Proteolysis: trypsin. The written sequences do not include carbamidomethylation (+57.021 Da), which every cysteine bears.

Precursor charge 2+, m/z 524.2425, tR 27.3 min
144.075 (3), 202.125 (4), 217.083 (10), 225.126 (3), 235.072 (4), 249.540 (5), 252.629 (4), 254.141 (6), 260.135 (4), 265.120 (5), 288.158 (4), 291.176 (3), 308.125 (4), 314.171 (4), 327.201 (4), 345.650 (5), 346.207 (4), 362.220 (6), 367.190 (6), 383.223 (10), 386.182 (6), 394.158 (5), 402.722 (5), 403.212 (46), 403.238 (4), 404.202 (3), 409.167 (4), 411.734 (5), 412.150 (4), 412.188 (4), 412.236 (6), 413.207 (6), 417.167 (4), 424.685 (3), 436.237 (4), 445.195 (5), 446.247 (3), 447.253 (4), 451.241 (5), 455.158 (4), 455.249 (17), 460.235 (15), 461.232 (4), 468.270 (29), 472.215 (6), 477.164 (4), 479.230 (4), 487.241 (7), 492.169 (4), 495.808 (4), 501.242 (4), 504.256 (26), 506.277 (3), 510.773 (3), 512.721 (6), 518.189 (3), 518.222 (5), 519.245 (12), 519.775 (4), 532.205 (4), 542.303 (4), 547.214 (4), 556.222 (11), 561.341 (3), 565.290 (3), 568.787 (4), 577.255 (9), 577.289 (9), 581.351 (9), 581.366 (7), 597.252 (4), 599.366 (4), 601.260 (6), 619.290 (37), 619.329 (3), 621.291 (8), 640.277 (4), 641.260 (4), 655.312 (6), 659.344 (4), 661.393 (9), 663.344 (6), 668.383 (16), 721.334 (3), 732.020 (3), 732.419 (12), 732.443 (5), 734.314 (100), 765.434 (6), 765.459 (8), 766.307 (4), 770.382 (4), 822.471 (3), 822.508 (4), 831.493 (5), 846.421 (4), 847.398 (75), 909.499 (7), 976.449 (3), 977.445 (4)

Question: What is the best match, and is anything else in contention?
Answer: {"AELDDTPMR": 0.99}

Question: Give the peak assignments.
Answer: {"y6": 734.31, "y7": 847.40, "y3": 403.21, "y5": 619.29, "y4": 504.26, "y4-NH3": 487.24, "y3-NH3": 386.18, "internal LDDT": 445.20, "y4^2": 252.63, "b3": 314.17, "y8 M+1": 977.45, "y8": 976.45}